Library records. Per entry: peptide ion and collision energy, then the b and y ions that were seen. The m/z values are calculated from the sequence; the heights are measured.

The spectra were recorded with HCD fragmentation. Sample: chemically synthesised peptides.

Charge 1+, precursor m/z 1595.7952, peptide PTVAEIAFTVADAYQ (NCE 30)
147.076 20 y1+
199.108 90 b2+
298.176 230 b3+
310.140 60 y2+
369.213 320 b4+
381.177 40 y3+
496.204 20 y4+
498.256 999 b5+
611.340 649 b6+
682.377 629 b7+
829.445 290 b8+
930.493 170 b9+
1029.562 40 b10+
1215.626 80 b12+
1286.663 30 b13+

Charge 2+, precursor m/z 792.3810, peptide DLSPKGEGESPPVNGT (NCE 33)
120.066 20 y1+
177.087 40 y2+
229.118 220 b2+
291.130 100 y3+
316.150 120 b3+
413.203 20 b4+
457.217 10 b9++
487.251 160 y5+
500.733 30 b10++
549.259 120 b11++
584.304 999 y6+
597.786 40 b12++
634.810 10 y13++
671.336 60 y7+
727.362 100 b7+
732.852 30 b15++
784.384 30 b8+
913.426 80 b9+
1000.458 310 b10+
1097.511 30 b11+
1268.612 30 y13+
1293.632 80 b13+
1355.644 20 y14+

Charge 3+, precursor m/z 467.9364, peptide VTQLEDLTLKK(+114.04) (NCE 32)
201.123 759 b2+
261.156 519 y1+
302.195 30 y4++
329.182 240 b3+
358.737 20 y5++
389.251 939 y2+
416.250 50 y6++
442.266 110 b4+
502.335 719 y3+
537.314 40 y8++
571.309 60 b5+
603.382 999 y4+
686.336 130 b6+
716.466 280 y5+
831.493 559 y6+
960.536 500 y7+
1073.620 260 y8+

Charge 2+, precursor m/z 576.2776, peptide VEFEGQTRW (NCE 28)
205.097 60 y1+
229.118 999 b2+
361.198 70 y2+
376.187 120 b3+
388.688 10 y6++
462.222 290 y7++
474.233 20 b8++
505.229 40 b4+
526.743 20 y8++
590.305 70 y4+
647.326 699 y5+
776.369 380 y6+
923.437 919 y7+
947.458 40 b8+
1052.480 130 y8+

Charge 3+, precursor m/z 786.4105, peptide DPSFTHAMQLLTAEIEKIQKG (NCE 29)
204.134 333 y2+
213.087 222 b2+
332.193 111 y3+
408.253 111 y7++
445.277 111 y4+
472.774 111 y8++
508.219 999 b9++
508.293 222 y9++
548.235 222 b5+
558.817 444 y10++
564.761 777 b10++
573.372 111 y5+
615.359 222 y11++
621.303 333 b11++
671.827 444 b12++
702.414 555 y6+
771.867 222 b14++
815.499 333 y7+
905.498 333 y16++
944.541 444 y8+
956.022 333 y17++
1013.519 333 b18++
1015.430 444 b9+
1029.556 333 y18++
1073.072 222 y19++
1077.549 333 b19++
1116.626 666 y10+
1128.514 444 b10+
1229.710 222 y11+

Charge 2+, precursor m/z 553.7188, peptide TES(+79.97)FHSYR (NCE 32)
175.119 519 y1+
231.098 330 b2+
281.640 260 y4++
338.182 230 y2+
355.174 240 y5++
425.214 989 y3+
562.273 999 y4+
709.342 819 y5+
876.340 120 y6+

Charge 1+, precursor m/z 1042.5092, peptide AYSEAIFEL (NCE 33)
132.102 33 y1+
235.108 593 b2+
322.140 406 b3+
408.213 165 y3+
451.182 889 b4+
522.219 999 b5+
635.304 209 b6+

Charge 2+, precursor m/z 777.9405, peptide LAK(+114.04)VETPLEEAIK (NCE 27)
147.113 110 y1+
260.197 50 y2+
331.234 80 y3+
427.266 699 b3+
460.277 60 y4+
526.335 310 b4+
655.377 140 b5+
685.880 769 y11++
721.398 280 y12++
756.425 150 b6+
799.456 460 y7+
900.504 410 y8+
1029.546 969 y9+
1128.615 999 y10+
1408.768 50 b12+

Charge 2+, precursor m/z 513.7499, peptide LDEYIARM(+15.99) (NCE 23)
166.053 180 y1+
229.118 849 b2+
253.641 30 y4++
322.154 250 y2+
335.173 20 y5++
358.161 559 b3+
393.191 969 y3+
399.694 120 y6++
431.227 30 b7++
457.208 50 y7++
506.276 999 y4+
521.224 380 b4+
634.308 150 b5+
669.339 829 y5+
705.345 40 b6+
798.381 989 y6+
861.446 190 b7+
913.408 539 y7+

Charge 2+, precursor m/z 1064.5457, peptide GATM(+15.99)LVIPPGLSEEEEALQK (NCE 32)
147.113 20 y1+
377.149 50 b4+
459.293 20 y4+
490.233 190 b5+
588.335 20 y5+
589.301 350 b6+
702.385 160 b7+
713.857 120 y13++
1000.516 10 y18++
1062.495 40 y9+
1232.600 90 y11+
1329.653 70 y12+
1426.706 999 y13+
1539.790 120 y14+

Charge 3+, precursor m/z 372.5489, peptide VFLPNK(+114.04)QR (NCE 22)
175.119 30 y1+
247.144 230 b2+
273.161 10 y3++
303.178 100 y2+
360.228 40 b3+
378.709 999 y5++
407.235 20 b6++
435.251 460 y6++
508.785 70 y7++
545.315 60 y3+
659.358 60 y4+
756.411 200 y5+

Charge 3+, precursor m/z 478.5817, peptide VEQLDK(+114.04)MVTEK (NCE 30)
147.113 390 y1+
229.118 579 b2+
276.155 250 y2+
304.160 10 y5++
357.177 370 b3+
377.203 999 y3+
414.217 20 b6++
425.229 140 y6++
470.261 70 b4+
476.271 699 y4+
482.742 100 y7++
539.284 180 y8++
585.288 110 b5+
603.313 60 y9++
607.312 729 y5+
667.835 60 y10++
827.426 50 b6+
849.450 160 y6+
958.466 40 b7+
964.477 330 y7+
1077.561 200 y8+

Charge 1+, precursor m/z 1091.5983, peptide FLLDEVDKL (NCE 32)
260.197 370 y2+
261.160 999 b2+
374.244 220 b3+
375.224 410 y3+
474.292 320 y4+
489.271 559 b4+
603.335 320 y5+
618.313 629 b5+
717.382 220 b6+
718.362 330 y6+
831.446 290 y7+
832.409 240 b7+
944.530 60 y8+
960.504 120 b8+